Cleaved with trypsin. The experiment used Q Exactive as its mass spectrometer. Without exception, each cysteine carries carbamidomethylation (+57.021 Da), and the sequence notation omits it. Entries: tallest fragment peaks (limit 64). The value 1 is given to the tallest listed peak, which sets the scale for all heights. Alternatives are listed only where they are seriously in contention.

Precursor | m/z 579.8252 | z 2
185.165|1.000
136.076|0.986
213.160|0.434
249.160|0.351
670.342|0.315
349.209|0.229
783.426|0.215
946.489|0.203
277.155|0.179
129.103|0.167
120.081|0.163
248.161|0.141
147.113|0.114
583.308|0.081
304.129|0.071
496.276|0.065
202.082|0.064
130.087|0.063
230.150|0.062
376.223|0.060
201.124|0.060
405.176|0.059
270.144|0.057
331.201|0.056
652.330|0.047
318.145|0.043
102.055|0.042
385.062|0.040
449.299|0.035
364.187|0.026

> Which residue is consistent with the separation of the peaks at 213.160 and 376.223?
Measured gap 163.063 versus residue mass 163.063: a match to tyrosine (Y).

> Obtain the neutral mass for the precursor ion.
The calculation (m/z − 1.00728) × 2 returns 1157.636 Da.

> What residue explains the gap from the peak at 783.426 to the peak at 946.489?
Delta = 163.063; match: tyrosine (Y) (residue mass 163.063).

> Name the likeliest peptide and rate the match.
VLYLSSFTTK
Conf.: 99%

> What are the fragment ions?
{"147.113": "y1", "248.161": "y2", "349.209": "y3", "496.276": "y4", "583.308": "y5", "670.342": "y6", "783.426": "y7", "946.489": "y8", "213.160": "b2", "376.223": "b3", "129.103": "y1-18", "130.087": "y1-17", "230.150": "y2-18", "331.201": "y3-18", "652.330": "y6-18", "185.165": "a2", "201.124": "internal LS", "249.160": "internal LY-28", "277.155": "internal LY", "364.187": "internal YLS", "120.081": "imm. F", "136.076": "imm. Y"}

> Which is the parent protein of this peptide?
Thy-1 membrane glycoprotein (THY1, A0A9L0TJ45), residues 134 to 143.